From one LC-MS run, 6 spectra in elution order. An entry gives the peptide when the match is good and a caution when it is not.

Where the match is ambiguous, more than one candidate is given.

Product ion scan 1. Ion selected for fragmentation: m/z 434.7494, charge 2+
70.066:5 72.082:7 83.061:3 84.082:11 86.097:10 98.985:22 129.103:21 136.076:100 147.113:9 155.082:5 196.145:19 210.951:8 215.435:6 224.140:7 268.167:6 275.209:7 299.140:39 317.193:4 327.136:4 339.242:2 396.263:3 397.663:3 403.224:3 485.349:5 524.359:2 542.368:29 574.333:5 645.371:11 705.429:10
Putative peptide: YYGPLKK
Probability: 0.90
Monoisotopic mass: 867.4854 Da; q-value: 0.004; Organism: Plasmodium falciparum
Explained peaks:
70.066 5 immonium P
72.082 7 ?
83.061 3 ?
84.082 11 immonium K-NH3
86.097 10 immonium L/I
98.985 22 ?
129.103 21 y1-H2O
136.076 100 immonium Y
147.113 9 y1
155.082 5 int. GP
196.145 19 ?
210.951 8 ?
215.435 6 ?
224.140 7 ?
268.167 6 int. GPL
275.209 7 y2
299.140 39 a2
317.193 4 ?
327.136 4 b2
339.242 2 int. PLK
396.263 3 int. GPLK
397.663 3 ?
403.224 3 ?
485.349 5 y4
524.359 2 ?
542.368 29 y5
574.333 5 ?
645.371 11 ?
705.429 10 y6

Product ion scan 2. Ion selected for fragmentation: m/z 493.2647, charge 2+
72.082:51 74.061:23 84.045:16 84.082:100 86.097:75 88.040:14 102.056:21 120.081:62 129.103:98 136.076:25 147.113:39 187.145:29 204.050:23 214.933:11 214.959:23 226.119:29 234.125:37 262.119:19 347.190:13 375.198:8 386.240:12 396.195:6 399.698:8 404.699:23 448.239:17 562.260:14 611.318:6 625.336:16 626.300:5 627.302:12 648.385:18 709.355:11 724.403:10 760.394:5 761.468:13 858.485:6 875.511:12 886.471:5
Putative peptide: NFVHLNNK
Probability: 0.55
Explained peaks:
72.082 51 immonium V
74.061 23 ?
84.045 16 ?
84.082 100 immonium K-NH3
86.097 75 immonium L/I
88.040 14 ?
102.056 21 ?
120.081 62 immonium F
129.103 98 y1-H2O
136.076 25 ?
147.113 39 y1
187.145 29 ?
204.050 23 ?
214.933 11 ?
214.959 23 ?
226.119 29 ?
234.125 37 a2
262.119 19 b2
347.190 13 ?
375.198 8 y3
386.240 12 ?
396.195 6 ?
399.698 8 ?
404.699 23 ?
448.239 17 ?
562.260 14 ?
611.318 6 b5
625.336 16 y5
626.300 5 ?
627.302 12 ?
648.385 18 ?
709.355 11 ?
724.403 10 y6
760.394 5 ?
761.468 13 ?
858.485 6 ?
875.511 12 ?
886.471 5 ?

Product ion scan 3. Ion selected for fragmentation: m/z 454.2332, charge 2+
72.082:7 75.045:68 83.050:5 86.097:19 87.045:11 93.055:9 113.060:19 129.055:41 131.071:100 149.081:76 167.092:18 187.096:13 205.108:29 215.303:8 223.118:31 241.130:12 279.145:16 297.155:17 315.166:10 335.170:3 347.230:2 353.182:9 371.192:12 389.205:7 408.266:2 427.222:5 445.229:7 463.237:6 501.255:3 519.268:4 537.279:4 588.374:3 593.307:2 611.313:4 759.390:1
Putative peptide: no peptide assigned

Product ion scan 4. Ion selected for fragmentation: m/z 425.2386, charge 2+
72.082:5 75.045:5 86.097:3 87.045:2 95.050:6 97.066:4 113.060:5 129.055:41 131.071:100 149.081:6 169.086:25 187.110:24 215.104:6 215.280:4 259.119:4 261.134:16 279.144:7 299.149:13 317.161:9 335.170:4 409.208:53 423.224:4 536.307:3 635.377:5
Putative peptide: DVVEFLK
Probability: 0.30
Explained peaks:
72.082 5 immonium V
75.045 5 ?
86.097 3 immonium L/I
87.045 2 ?
95.050 6 ?
97.066 4 ?
113.060 5 ?
129.055 41 ?
131.071 100 ?
149.081 6 ?
169.086 25 ?
187.110 24 a2
215.104 6 b2
215.280 4 ?
259.119 4 ?
261.134 16 ?
279.144 7 ?
299.149 13 ?
317.161 9 ?
335.170 4 ?
409.208 53 ?
423.224 4 ?
536.307 3 y4
635.377 5 y5

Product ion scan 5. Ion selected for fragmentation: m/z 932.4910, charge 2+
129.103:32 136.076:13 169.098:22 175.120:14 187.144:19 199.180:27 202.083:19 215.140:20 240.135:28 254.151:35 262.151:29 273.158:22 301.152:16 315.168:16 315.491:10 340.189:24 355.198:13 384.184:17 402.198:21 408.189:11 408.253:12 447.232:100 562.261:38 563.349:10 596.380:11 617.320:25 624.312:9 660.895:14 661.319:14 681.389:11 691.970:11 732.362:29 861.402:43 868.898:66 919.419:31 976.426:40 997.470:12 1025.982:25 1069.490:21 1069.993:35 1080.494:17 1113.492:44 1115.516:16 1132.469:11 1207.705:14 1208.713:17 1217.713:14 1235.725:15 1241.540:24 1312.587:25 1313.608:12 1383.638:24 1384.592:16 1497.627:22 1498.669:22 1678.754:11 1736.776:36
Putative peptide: none found

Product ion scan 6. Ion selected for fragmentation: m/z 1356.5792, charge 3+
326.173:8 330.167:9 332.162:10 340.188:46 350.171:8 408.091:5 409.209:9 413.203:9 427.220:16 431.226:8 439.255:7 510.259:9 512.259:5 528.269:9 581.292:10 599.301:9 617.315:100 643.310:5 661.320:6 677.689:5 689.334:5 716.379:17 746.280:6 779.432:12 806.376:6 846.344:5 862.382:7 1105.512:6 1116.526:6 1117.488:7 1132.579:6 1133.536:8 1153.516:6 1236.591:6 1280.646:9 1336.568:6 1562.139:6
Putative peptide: no peptide assigned

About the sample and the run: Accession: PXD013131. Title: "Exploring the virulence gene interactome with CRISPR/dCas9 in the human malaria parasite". The sample was prepared from Plasmodium falciparum 3D7. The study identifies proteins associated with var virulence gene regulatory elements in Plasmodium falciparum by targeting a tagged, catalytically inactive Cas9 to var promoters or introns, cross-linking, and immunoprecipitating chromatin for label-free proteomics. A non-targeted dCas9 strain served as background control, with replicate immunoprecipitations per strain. Formaldehyde cross-linked ring-stage parasites, nuclear chromatin sonicated, anti-HA immunoprecipitation of dCas9-3HA, on-bead trypsin/LysC digestion, C18 StageTip desalting; nanoLC-MS/MS data-dependent label-free on Q Exactive HF-X. Sample conditions: strain: 3D7. Digestion: trypsin. For these measurements the instrument was Q Exactive HF-X and fragmentation was done by HCD.